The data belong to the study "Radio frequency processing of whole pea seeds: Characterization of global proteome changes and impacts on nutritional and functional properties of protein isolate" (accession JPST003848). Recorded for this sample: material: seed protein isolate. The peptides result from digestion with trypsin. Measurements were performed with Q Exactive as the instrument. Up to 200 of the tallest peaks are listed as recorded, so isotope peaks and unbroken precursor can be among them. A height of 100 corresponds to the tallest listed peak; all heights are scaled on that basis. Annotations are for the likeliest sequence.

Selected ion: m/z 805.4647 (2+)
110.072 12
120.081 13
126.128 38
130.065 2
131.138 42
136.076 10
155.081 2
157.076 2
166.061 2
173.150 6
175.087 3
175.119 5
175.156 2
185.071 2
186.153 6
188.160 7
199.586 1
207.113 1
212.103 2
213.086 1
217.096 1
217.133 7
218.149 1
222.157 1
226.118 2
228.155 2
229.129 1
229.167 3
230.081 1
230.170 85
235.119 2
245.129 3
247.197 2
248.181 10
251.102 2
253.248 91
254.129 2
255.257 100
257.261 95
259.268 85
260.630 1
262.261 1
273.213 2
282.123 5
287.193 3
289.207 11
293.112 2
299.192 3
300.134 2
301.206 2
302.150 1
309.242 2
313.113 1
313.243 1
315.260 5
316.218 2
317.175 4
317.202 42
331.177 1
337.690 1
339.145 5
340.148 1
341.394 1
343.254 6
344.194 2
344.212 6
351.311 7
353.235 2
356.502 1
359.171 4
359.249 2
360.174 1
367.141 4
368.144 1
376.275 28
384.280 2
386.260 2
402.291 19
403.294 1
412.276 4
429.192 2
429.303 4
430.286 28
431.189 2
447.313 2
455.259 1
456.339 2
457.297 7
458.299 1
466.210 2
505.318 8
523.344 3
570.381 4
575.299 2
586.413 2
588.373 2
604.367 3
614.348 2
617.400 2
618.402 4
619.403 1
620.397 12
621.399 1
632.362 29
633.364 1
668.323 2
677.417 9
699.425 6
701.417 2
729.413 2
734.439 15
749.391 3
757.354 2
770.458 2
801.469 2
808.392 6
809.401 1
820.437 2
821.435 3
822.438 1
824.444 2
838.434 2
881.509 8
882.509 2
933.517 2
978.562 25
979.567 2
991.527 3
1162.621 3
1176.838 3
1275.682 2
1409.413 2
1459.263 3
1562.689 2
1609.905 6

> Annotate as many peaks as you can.
y1 +K(tmt) (376.275) | y2 +F (523.344) | y3 +P (620.397) | y4 +G (677.417) | y5 +G (734.439) | y6 +F (881.509) | y7 +P (978.562) | b1 +(tmt)-S (317.202) | b2 +L (430.286) | b3 +W(ox) (632.362) | b4 +P (729.413) | y1-NH3 (359.249) | b2-H2O (412.276) | b3-H2O (614.348) | a1 (289.207) | a2 (402.291) | a3 (604.367) | a4 (701.417) | p (1609.905) | int. GGP (212.103) | int. PFG (302.150) | int. PFGG (359.171) | imm. F (120.081) | tag ion (230.170) | tag reporter (126.128) | tag reporter (131.138) | int. PFGG iso1 (360.174) | a2 iso1 (403.294) | y3 iso1 (621.399) | b3 iso1 (633.364) | y6 iso1 (882.509) | y7 iso1 (979.567)

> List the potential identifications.
#1 (tmt)-SLW(ox)PFGGPFK(tmt) 0.90

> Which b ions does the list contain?
b1, b2, b3 and b4.